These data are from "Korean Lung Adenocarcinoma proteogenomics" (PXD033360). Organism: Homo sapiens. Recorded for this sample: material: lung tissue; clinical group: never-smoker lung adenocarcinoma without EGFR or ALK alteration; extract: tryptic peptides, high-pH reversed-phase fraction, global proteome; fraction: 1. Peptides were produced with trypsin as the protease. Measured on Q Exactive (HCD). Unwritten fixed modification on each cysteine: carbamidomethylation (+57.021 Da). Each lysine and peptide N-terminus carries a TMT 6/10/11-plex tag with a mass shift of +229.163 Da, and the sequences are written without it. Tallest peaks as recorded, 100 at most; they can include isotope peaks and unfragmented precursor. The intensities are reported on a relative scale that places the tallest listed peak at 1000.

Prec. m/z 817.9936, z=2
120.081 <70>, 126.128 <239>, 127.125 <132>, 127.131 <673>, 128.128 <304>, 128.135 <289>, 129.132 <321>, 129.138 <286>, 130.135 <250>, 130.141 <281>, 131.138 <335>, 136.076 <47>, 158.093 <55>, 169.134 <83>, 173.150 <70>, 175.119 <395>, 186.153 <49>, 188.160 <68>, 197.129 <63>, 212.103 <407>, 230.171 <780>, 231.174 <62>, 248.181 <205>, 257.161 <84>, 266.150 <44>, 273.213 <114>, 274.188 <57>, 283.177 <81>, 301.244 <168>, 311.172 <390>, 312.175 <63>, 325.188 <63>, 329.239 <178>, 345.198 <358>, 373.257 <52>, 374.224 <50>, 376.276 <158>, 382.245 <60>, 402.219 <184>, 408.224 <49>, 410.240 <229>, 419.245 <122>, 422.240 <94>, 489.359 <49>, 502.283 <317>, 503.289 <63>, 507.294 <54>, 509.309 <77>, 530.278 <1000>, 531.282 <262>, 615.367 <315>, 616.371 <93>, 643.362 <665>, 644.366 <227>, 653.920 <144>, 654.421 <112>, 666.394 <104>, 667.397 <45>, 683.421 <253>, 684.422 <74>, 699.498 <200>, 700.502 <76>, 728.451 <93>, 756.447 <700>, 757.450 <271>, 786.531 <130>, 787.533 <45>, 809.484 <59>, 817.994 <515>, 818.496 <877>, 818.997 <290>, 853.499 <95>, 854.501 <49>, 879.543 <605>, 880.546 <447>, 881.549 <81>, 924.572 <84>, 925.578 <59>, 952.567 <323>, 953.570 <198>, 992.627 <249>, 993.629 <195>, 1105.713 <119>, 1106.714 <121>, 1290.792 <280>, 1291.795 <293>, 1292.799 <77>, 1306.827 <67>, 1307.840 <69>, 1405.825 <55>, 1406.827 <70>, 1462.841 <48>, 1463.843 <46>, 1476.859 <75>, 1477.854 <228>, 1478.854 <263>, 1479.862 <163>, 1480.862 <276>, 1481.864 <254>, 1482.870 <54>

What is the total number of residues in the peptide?
It contains 13 residues.

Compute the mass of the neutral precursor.
Using (m/z − 1.00728) × 2, the mass is 1633.973 Da.

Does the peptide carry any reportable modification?
No, nothing to report.

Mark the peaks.
126.128  tag reporter
127.125  tag reporter
127.131  tag reporter
128.128  tag reporter
128.135  tag reporter
129.132  tag reporter
129.138  tag reporter
130.135  tag reporter
130.141  tag reporter
131.138  tag reporter
158.093  y1-NH3
169.134  internal PV-CO
175.119  y1
197.129  internal PV
212.103  internal PN
230.171  cleaved tag
231.174  cleaved tag 13C
257.161  y2-NH3
274.188  y2
311.172  internal VPN
312.175  internal VPN 13C
345.198  b1
373.257  y3
374.224  a2
402.219  b2
408.224  internal PVPN
410.240  internal VPNV
502.283  a3
503.289  a3 13C
507.294  internal PVPNV
509.309  internal PNVVV
530.278  b3
531.282  b3 13C
615.367  a4
616.371  a4 13C
643.362  b4
644.366  b4 13C
666.394  y6-NH3
667.397  y6-NH3 13C
683.421  y6
684.422  y6 13C
728.451  a5
756.447  b5
757.450  b5 13C
809.484  precursor-NH3²⁺
817.994  precursor²⁺
818.496  precursor²⁺ 13C
818.997  precursor²⁺ 13C2
853.499  b6
854.501  b6 13C
879.543  y8
880.546  y8 13C
881.549  y8 13C2
924.572  a7
925.578  a7 13C
952.567  b7
953.570  b7 13C
992.627  y9
993.629  y9 13C
1105.713  y10
1106.714  y10 13C
1290.792  y12
1291.795  y12 13C
1292.799  y12 13C2

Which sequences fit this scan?
DGQILPVPNVVVR
Probability: 0.99
Other possibilities: none in contention

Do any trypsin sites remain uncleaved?
No missed sites.

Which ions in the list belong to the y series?
y1, y2, y3, y6, y8, y9, y10 and y12.

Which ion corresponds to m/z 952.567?
m/z 952.567: b7, the first 7 residues (DGQILPV), charge 1+.

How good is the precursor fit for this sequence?
The calculated m/z equals 817.9932; accordingly, the error equals +0.5 ppm.